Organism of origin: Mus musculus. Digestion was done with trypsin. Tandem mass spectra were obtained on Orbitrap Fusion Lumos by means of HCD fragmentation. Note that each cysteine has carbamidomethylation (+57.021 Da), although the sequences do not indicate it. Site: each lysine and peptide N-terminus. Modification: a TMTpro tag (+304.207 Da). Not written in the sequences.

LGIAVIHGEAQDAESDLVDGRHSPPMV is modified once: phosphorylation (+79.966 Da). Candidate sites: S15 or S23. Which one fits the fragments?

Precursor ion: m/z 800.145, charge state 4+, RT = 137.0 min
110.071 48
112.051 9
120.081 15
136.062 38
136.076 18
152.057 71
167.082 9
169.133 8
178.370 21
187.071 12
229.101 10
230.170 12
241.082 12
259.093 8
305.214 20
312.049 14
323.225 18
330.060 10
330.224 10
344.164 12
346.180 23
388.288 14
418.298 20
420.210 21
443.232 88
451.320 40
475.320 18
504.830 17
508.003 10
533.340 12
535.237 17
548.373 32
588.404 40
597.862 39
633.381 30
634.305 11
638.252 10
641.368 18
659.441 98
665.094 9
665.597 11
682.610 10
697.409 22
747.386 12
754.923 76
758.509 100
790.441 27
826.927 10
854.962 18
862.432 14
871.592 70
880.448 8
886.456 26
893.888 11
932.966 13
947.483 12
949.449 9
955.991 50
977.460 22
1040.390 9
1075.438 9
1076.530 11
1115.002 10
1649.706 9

The site of modification is S23; the peptide is LGIAVIHGEAQDAESDLVDGRHS[Phospho]PPMV. S23, not S15, is consistent with b16^2+ at 955.991 and y9 at 1075.438.

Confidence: high, 99%
Peaks accounted for: 110.071 is immonium H; 187.071 is int(GE); 229.101 is int(PM); 305.214 is cleaved tag; 346.180 is y3; 418.298 is b1; 443.232 is y4; 475.320 is b2; 504.830 is b7^2+; 533.340 is b8^2+; 588.404 is b3; 597.862 is b9^2+; 633.381 is b10^2+; 659.441 is b4; 697.409 is b11^2+; 754.923 is b12^2+; 758.509 is b5; 790.441 is b13^2+; 854.962 is b14^2+; 862.432 is y8-H3PO4; 871.592 is b6; 947.483 is b16-NH3^2+; 955.991 is b16^2+; 977.460 is y9-H3PO4; 1075.438 is y9; 1076.530 is y10-H3PO4; 1115.002 is y21-H3PO4^2+